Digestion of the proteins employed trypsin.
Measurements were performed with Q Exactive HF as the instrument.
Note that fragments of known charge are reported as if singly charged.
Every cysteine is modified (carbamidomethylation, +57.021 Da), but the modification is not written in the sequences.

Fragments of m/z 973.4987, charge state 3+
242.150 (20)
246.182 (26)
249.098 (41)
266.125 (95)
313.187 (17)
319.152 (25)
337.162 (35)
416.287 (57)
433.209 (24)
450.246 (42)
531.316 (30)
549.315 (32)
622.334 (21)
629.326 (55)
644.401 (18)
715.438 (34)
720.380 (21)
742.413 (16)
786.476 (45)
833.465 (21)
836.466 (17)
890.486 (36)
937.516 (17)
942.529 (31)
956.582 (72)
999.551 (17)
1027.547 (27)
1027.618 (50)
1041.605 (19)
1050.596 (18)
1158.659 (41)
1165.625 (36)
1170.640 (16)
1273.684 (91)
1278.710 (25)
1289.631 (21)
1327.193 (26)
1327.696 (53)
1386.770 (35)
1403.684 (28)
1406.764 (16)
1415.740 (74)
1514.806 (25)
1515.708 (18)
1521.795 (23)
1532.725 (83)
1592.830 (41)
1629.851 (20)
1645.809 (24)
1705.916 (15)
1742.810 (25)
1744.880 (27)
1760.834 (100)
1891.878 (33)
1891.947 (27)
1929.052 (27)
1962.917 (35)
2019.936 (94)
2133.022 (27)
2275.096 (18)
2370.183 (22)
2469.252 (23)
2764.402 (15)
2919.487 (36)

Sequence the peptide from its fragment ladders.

The neutral mass is 2917.474 Da for the 3+ precursor at m/z 973.4987.

Starting from water plus a proton (19.018), the y series reads from the C-terminus:
y2 246.182: +227.164 = a gap (could be K + V, in either order)
y4 416.287: +170.105 = a gap (could be A + V, or G + L/I, in either order)
y5 531.316: +115.029 = D
y6 644.401: +113.085 = L/I
y7 715.438: +71.037 = A
y8 786.476: +71.038 = A
y10 956.582: +170.106 = a gap (could be A + V, or G + L/I, in either order)
y11 1027.618: +71.036 = A
y12 1158.659: +131.041 = M
y13 1273.684: +115.025 = D
y14 1386.770: +113.086 = L/I
y16 1629.851: +243.081 = a gap (could be D + Q, or E + N, or G + W, in either order)
y17 1744.880: +115.029 = D
y18 1891.947: +147.067 = F
y(n) 2370.183: +478.236 = a gap that this step does not resolve
y(n) 2469.252: +99.069 = V
Gap between the last y ion and the whole peptide (MH+): 449.23 = a gap that this step does not resolve

For the b series, read from the N-terminus and start from a proton (1.007):
b2 266.125: +265.118 = a gap (could be H + Q, in either order)
b3 337.162: +71.037 = A
b4 450.246: +113.084 = L/I
b5 549.315: +99.069 = V
b7 720.380: +171.065 = a gap (could be G + N, in either order)
b8 833.465: +113.085 = L/I
b9 890.486: +57.021 = G
b10 1027.547: +137.061 = H
b12 1289.631: +262.084 = a gap (could be D + F, or M + M, in either order)
b13 1403.684: +114.053 = N
b14 1532.725: +129.041 = E
b15 1645.809: +113.084 = L/I
b16 1760.834: +115.025 = D
b17 1891.878: +131.044 = M
b18 1962.917: +71.039 = A
b19 2019.936: +57.019 = G
b20 2133.022: +113.086 = L/I
b22 2275.096: +142.074 = perhaps A + A

Putting the steps together: [265.118 Da]ALV[171.065 Da]LGHFDNELDMAGLAALD[170.105 Da][227.164 Da]. This is not a full sequence. I and L are not distinguished.

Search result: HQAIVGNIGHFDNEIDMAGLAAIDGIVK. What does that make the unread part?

265.118 Da is HQ, whose residues add up to 265.117.
171.065 Da is GN, whose residues add up to 171.064.
170.105 Da is GI, whose residues add up to 170.106.
227.164 Da is VK, whose residues add up to 227.163.
The whole peptide comes to 2917.476 Da, against 2917.474 measured.

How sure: almost certain, 99%
Peak identities: 242.15 int AGL, 246.18 y2, 249.10 b2-NH3, 266.13 b2, 313.19 int QAI, 319.15 b3-H2O, 337.16 b3, 416.29 y4, 450.25 b4, 531.32 y5, 549.32 b5, 644.40 y6, 715.44 y7, 720.38 b7, 786.48 y8, 833.47 b8, 890.49 b9, 956.58 y10, 999.55 a10, 1027.55 b10, 1027.62 y11, 1158.66 y12, 1273.68 y13, 1289.63 b12, 1327.19 y26(2+), 1327.70 y26(2+) 13C, 1386.77 y14, 1403.68 b13, 1515.71 b14-NH3, 1532.73 b14, 1629.85 y16, 1645.81 b15, 1744.88 y17, 1760.83 b16, 1891.88 b17, 1891.95 y18, 1962.92 b18, 2019.94 b19, 2133.02 b20, 2275.10 b22, 2370.18 y23, 2469.25 y24, 2764.40 y27-NH3